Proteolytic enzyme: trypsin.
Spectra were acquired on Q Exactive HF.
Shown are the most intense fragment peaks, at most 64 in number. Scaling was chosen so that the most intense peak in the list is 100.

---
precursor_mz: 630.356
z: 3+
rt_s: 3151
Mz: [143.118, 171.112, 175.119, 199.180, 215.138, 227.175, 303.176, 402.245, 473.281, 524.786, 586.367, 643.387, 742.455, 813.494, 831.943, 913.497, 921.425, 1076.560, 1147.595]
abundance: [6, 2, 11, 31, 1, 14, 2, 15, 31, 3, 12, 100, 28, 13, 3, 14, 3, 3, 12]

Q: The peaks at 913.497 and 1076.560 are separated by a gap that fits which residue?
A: Gap of 163.063 observed, consistent with residue mass 163.063 for tyrosine (Y).

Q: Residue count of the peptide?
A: 18 amino acid residues.

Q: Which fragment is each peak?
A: y(6) (643.387), y(4) (473.281), a(2) (199.180), y(7) (742.455), y(3) (402.245), b(2) (227.175), b(9) (913.497), y(8) (813.494), y(5) (586.367), b(11) (1147.595), y(1) (175.119), internal-AV-28 (143.118), b(10) (1076.560), y(16)^2 (831.943), internal-AV (171.112), y(2) (303.176)

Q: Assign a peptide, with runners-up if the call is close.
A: IIEGKGVTN[Deamidated]YAVGLAVQR
P(correct): 90%

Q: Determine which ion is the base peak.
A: The peak at m/z 643.387 is the ion y(6), which here means the last 6 residues (GLAVQR), charge 1+.

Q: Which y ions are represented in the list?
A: y1, y2, y3, y4, y5, y6, y7, y8 and y16.

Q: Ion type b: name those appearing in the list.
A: b2, b9, b10 and b11.

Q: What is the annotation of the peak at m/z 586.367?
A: It is y(5) at m/z 586.367: the last 5 residues (LAVQR), charge 1+.